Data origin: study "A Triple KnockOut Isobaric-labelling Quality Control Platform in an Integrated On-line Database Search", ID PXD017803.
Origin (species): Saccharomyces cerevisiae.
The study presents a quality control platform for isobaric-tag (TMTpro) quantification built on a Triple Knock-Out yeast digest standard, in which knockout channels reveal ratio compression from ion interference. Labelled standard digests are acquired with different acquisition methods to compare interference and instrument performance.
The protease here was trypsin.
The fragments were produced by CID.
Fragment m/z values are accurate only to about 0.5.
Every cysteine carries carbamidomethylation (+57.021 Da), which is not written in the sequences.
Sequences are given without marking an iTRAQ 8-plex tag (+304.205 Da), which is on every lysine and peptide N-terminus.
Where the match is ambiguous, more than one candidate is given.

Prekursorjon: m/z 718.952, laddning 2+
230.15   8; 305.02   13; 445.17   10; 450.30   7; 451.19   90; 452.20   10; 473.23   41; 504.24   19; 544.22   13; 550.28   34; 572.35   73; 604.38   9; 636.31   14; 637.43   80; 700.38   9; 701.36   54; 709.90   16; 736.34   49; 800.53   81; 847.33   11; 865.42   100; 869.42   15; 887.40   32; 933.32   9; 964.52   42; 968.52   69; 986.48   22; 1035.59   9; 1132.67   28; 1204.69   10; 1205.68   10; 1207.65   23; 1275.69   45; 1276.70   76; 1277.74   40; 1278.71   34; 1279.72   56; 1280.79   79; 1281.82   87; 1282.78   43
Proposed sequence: PAVEVSVK 0.99
Intensity explained: 57%
Bond coverage: 7 of 7
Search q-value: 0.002
From protein: Endoplasmic reticulum chaperone BiP (KAR2, P16474)
Residues: 147-154
Organism: Saccharomyces cerevisiae
Neutral mass: 1435.889 Da
Assigned peaks:
230.15   8 <?>; 305.02   13 <?>; 445.17   10 <a2>; 450.30   7 <?>; 451.19   90 <y1>; 452.20   10 <y1 isotope>; 473.23   41 <b2>; 504.24   19 <?>; 544.22   13 <a3>; 550.28   34 <y2>; 572.35   73 <b3>; 604.38   9 <?>; 636.31   14 <?>; 637.43   80 <y3>; 700.38   9 <?>; 701.36   54 <b4>; 709.90   16 <precursor-H2O++>; 736.34   49 <y4>; 800.53   81 <b5>; 847.33   11 <?>; 865.42   100 <y5>; 869.42   15 <b6-H2O>; 887.40   32 <b6>; 933.32   9 <?>; 964.52   42 <y6>; 968.52   69 <b7-H2O>; 986.48   22 <b7>; 1035.59   9 <y7>; 1132.67   28 <?>; 1204.69   10 <?>; 1205.68   10 <?>; 1207.65   23 <?>; 1275.69   45 <?>; 1276.70   76 <?>; 1277.74   40 <?>; 1278.71   34 <?>; 1279.72   56 <?>; 1280.79   79 <?>; 1281.82   87 <?>; 1282.78   43 <?>